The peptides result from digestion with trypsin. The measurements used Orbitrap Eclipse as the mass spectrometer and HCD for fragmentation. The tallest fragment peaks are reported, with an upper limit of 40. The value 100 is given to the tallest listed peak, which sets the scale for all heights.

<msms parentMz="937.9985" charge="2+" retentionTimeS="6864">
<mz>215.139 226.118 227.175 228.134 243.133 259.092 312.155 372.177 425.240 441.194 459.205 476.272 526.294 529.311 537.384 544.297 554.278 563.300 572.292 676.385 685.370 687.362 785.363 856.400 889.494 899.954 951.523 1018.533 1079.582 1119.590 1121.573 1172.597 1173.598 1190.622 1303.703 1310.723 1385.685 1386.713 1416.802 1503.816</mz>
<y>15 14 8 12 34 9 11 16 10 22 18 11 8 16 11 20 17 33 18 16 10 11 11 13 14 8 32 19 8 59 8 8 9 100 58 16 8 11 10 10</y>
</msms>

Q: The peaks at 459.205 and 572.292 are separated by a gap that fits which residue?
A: A residue mass of 113.084, that of leucine or isoleucine (L/I), matches the observed gap of 113.087.

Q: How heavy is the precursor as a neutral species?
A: The m/z less the proton mass (1.00728), all multiplied by 2, is 1873.982 Da.

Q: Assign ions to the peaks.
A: 476.272 (y4) | 563.300 (y5) | 676.385 (y6) | 889.494 (y8) | 1018.533 (y9) | 1119.590 (y10) | 1190.622 (y11) | 1303.703 (y12) | 1416.802 (y13) | 1503.816 (y14) | 243.133 (b2) | 372.177 (b3) | 459.205 (b4) | 572.292 (b5) | 685.370 (b6) | 1172.597 (y11-H2O) | 1173.598 (y11-NH3) | 441.194 (b4-H2O) | 554.278 (b5-H2O) | 215.139 (a2) | 544.297 (a5) | 227.175 (internal LL) | 259.092 (internal EE)

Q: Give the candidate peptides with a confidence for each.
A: LEESLLATENVISSLEK
Confidence: 99%

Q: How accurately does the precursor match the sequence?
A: Theoretical m/z = 938.0015, thus error = -3.2 ppm.